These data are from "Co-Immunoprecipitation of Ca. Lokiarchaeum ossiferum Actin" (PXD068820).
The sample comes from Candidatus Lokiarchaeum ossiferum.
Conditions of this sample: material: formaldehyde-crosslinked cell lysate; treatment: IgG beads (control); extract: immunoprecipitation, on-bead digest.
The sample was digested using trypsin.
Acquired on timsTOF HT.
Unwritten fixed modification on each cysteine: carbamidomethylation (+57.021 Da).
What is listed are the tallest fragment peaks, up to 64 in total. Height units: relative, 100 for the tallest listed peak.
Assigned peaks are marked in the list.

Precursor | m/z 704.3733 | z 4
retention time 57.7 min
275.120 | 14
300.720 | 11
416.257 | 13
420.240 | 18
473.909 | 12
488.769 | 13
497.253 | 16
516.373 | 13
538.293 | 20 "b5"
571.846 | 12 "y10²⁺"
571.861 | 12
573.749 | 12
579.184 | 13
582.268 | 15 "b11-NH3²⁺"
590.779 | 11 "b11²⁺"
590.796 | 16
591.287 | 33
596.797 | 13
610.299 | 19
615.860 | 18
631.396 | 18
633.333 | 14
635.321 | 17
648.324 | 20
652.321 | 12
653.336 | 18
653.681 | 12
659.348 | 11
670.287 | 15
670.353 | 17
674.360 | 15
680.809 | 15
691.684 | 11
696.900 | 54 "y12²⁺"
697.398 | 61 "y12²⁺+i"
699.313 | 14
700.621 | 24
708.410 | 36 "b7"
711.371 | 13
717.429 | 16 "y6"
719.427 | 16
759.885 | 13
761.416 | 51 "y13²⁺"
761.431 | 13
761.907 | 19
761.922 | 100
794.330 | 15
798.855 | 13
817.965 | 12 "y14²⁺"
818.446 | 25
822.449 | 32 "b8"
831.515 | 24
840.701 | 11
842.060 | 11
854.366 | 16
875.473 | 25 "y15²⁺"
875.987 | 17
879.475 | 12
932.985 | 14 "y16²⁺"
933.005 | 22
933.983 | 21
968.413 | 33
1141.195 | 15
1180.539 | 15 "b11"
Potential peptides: {"IVTHSGINQDDIEYSAQIISDVIRK": "90%"}
Modified residues: none
Chemical formula: C122H200N34O42
Calculated monoisotopic mass: 2813.4559 Da
Precursor error: +2.9 ppm
Cleavages seen: 10 of 24
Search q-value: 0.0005
Source protein: Aromatic amino acid beta-eliminating lyase/threonine aldolase domain-containing protein (NEF87_003467, A0ABY6HXV7)
Location: 322-346
Protein's organism: Candidatus Lokiarchaeum